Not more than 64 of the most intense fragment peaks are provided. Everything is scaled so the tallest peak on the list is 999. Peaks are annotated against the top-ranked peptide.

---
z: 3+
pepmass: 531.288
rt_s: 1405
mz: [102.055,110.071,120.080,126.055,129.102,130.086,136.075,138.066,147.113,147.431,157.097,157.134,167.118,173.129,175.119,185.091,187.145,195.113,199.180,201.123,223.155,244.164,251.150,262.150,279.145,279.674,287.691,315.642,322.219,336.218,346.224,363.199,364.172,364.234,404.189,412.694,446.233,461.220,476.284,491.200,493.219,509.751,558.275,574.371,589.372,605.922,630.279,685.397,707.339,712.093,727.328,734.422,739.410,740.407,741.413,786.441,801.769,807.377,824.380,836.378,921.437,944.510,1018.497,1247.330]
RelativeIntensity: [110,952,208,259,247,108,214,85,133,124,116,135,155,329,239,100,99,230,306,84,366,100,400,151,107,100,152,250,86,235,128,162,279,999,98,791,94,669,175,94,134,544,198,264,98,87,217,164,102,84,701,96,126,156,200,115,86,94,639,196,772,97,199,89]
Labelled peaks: y1 +R (175.119); y2 +S (262.150); y4 +AC(cam) (493.219); y5 +H (630.279); y5(2+) (315.642); y6 +P (727.328); y6(2+) (364.172); y7 +P (824.380); y7(2+) (412.694); y8 +P (921.437); y8(2+) (461.220); y9 +P (1018.497); y9(2+) (509.751); y10(2+) +P (558.275); b3 +LLH (364.234); b5 +LP (574.371); b5(2+) (287.691); b6(2+) +P (336.218); y7-17(2+) (404.189); b3-18 (346.224); a2 (199.180); int(PP-28) (167.118); int(PP) (195.113); int(LH-28) (223.155); int(LH) (251.150); H immonium (110.071)
Plausible peptides:
#1 LLHLPPPPPHAC(cam)SR (high)
Calculated monoisotopic mass: 1590.8453 Da | Explained intensity: 67% | Bonds covered: 10 of 13 | Neutral mass: 1590.842 Da

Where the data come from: Sample details: run type: standard. The spectra were recorded with HCD fragmentation. Material: synthetic peptides.